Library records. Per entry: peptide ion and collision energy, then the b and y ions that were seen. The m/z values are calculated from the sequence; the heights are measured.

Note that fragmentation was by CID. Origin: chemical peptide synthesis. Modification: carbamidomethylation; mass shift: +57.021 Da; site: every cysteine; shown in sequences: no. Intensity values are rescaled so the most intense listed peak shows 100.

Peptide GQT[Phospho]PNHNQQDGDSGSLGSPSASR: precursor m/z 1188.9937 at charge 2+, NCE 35
420.220 1 y4
517.273 20 y5
604.305 6 y6
661.326 15 y7
715.256 3 b6
774.410 8 y8
829.299 2 b7
861.442 5 y9
900.399 8 y18^2
918.464 9 y10
957.357 5 b8
979.387 3 b19^2
1005.496 100 y11
1085.416 12 b9
1096.454 5 y21^2
1120.523 12 y12
1160.483 6 y22^2
1177.544 19 y13
1200.443 7 b10
1257.464 7 b11
1292.571 13 y14
1372.491 16 b12
1420.630 4 y15
1459.523 2 b13
1516.545 1 b14
1548.688 4 y16
1603.577 1 b15
1662.731 9 y17
1716.661 2 b16
1773.682 1 b17
1799.790 3 y18
1860.714 2 b18

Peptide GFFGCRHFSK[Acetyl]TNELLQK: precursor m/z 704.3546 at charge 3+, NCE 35
275.171 4 y2
352.166 1 b3
363.163 2 b6^2
372.716 3 y6^2
388.255 14 y3
409.187 4 b4
423.240 4 y7^2
431.693 12 b7^2
501.340 30 y4
505.227 30 b8^2
508.293 6 y8^2
548.743 13 b9^2
551.809 4 y9^2
569.218 6 b5
625.343 19 y10^2
630.382 30 y5
633.795 17 b10^2
684.319 22 b11^2
693.872 9 y11^2
725.319 6 b6
741.341 10 b12^2
744.425 12 y6
771.923 14 y12^2
805.862 70 b13^2
845.473 34 y7
851.938 18 y13^2
862.378 100 b7
880.449 81 y14^2
918.946 48 b15^2
953.983 50 y15^2
982.975 58 b16^2
1009.446 10 b8
1015.578 12 y8
1027.517 4 y16^2
1096.478 3 b9
1102.610 26 y9
1249.679 9 y10
1266.584 3 b10

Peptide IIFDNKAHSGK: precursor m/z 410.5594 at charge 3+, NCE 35
227.175 13 b2
371.204 8 y7^2
428.717 4 y8^2
489.271 2 b4
502.251 100 y9^2
558.793 11 y10^2

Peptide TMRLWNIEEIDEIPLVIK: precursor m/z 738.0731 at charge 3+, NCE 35
233.095 2 b2
260.197 11 y2
285.205 2 y5^2
341.747 4 y6^2
344.684 2 b5^2
359.265 4 y3
389.197 5 b3
401.705 4 b6^2
458.247 7 b7^2
463.781 2 y8^2
472.349 5 y4
502.281 5 b4
520.324 14 y9^2
522.768 9 b8^2
569.402 100 y5
584.845 7 y10^2
587.290 59 b9^2
643.832 36 b10^2
649.366 6 y11^2
682.486 61 y6
688.360 22 b5
701.345 74 b11^2
705.908 47 y12^2
762.930 2 y13^2
765.867 66 b12^2
802.403 11 b6
811.529 45 y7
822.409 73 b13^2
855.969 27 y14^2
870.935 12 b14^2
912.511 13 y15^2
915.487 24 b7
926.556 95 y8
927.477 58 b15^2
977.011 31 b16^2
990.562 5 y16^2
1033.553 40 b17^2
1039.640 16 y9
1044.530 14 b8
1056.082 4 y17^2
1168.682 11 y10
1173.572 24 b9
1286.656 2 b10
1297.725 6 y11
1643.810 1 b13

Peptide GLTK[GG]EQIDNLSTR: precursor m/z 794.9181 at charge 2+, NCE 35
272.160 2 b3
276.167 7 y2
363.199 41 y3
473.751 1 y8^2
476.283 21 y4
500.259 3 b8^2
514.298 11 b4
590.326 61 y5
613.822 4 b10^2
643.341 21 b5
657.338 2 b11^2
659.341 41 y10^2
705.353 100 y6
709.865 73 y11^2
766.407 10 y12^2
771.400 18 b6
818.437 47 y7
884.484 37 b7
946.495 68 y8
999.511 22 b8
1075.538 74 y9
1113.553 7 b9
1226.638 28 b10
1313.670 6 b11
1317.676 5 y10
1414.717 4 b12
1418.723 1 y11

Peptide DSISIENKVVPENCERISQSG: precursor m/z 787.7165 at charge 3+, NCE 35
291.130 1 y3
316.150 3 b3
324.177 1 y6^2
378.162 2 y4
403.182 1 b4
444.227 6 b8^2
468.714 3 y8^2
491.246 2 y5
493.761 8 b9^2
516.266 3 b5
525.735 4 y9^2
543.295 14 b10^2
590.257 2 y10^2
591.822 3 b11^2
638.783 100 y11^2
645.309 5 b6
647.347 5 y6
656.343 7 b12^2
688.317 10 y12^2
713.365 47 b13^2
737.851 1 y13^2
759.352 19 b7
776.390 11 y7
857.901 3 b15^2
858.920 4 y15^2
887.447 4 b8
923.442 12 y16^2
936.420 10 y8
979.984 3 y17^2
986.515 14 b9
992.494 26 b17^2
1023.500 14 y18^2
1036.010 17 b18^2
1050.463 4 y9
1085.584 42 b10
1100.039 34 b19^2
1143.555 1 b20^2
1179.506 2 y10
1276.559 15 y11

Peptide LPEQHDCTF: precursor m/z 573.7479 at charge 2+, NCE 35
166.086 3 y1
211.144 3 b2
267.134 13 y2
303.156 3 b5^2
340.187 3 b3
360.669 3 b6^2
404.158 2 y6^2
427.165 15 y3
440.685 8 b7^2
468.245 24 b4
491.208 32 b8^2
517.206 100 y8^2
542.192 8 y4
605.304 11 b5
679.250 6 y5
720.331 20 b6
807.309 4 y6
880.362 17 b7
936.352 10 y7
981.409 9 b8
1033.404 6 y8

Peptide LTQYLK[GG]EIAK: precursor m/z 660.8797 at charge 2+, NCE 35
215.139 4 b2
218.150 10 y2
331.234 13 y3
343.198 11 b3
408.253 4 y6^2
460.277 46 y4
489.785 3 y7^2
495.766 1 b7^2
506.261 21 b4
552.308 1 b8^2
553.814 50 y8^2
587.827 5 b9^2
604.338 79 y9^2
619.345 24 b5
702.414 97 y5
815.499 72 y6
861.483 27 b6
978.562 100 y7
990.525 12 b7
1103.609 29 b8
1106.620 29 y8
1174.647 38 b9
1207.668 2 y9

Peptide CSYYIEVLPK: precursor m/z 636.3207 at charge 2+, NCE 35
244.166 42 y2
248.070 19 b2
357.250 39 y3
411.133 42 b3
431.258 1 y7^2
456.318 20 y4
512.789 6 y8^2
556.305 4 y9^2
574.197 26 b4
585.361 62 y5
687.281 16 b5
698.445 72 y6
816.323 10 b6
861.508 100 y7
915.392 36 b7
1024.571 88 y8
1028.476 46 b8
1111.603 6 y9
1125.529 4 b9

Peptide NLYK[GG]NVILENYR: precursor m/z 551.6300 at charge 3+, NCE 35
228.134 17 b2
338.182 3 y2
347.680 12 y5^2
391.198 10 b3
404.222 8 y6^2
423.727 17 b6^2
452.225 13 y3
453.756 4 y7^2
480.269 31 b7^2
510.777 3 y8^2
536.811 13 b8^2
581.268 41 y4
601.332 7 b9^2
631.846 20 y9^2
658.354 1 b10^2
694.352 74 y5
713.378 100 y10^2
739.886 1 b11^2
747.378 2 b5
769.920 3 y11^2
807.436 13 y6
846.447 14 b6
959.531 6 b7

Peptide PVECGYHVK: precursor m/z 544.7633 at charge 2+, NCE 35
197.128 16 b2
246.181 6 y2
326.171 11 b3
383.240 7 y3
422.176 18 b7^2
446.703 4 y7^2
471.711 10 b8^2
486.202 6 b4
496.237 10 y8^2
603.325 11 y5
706.286 5 b6
763.356 33 y6
843.345 17 b7
892.398 100 y7
942.414 20 b8
991.467 11 y8

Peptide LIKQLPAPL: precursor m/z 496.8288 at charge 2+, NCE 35
227.175 15 b2
229.155 81 y2
300.192 6 y3
355.270 3 b3
382.755 6 b7^2
383.745 3 y7^2
397.245 63 y4
431.281 19 b8^2
440.287 10 y8^2
483.329 8 b4
510.329 5 y5
596.413 70 b5
638.387 7 y6
693.466 7 b6
764.503 100 b7
766.482 87 y7
879.566 4 y8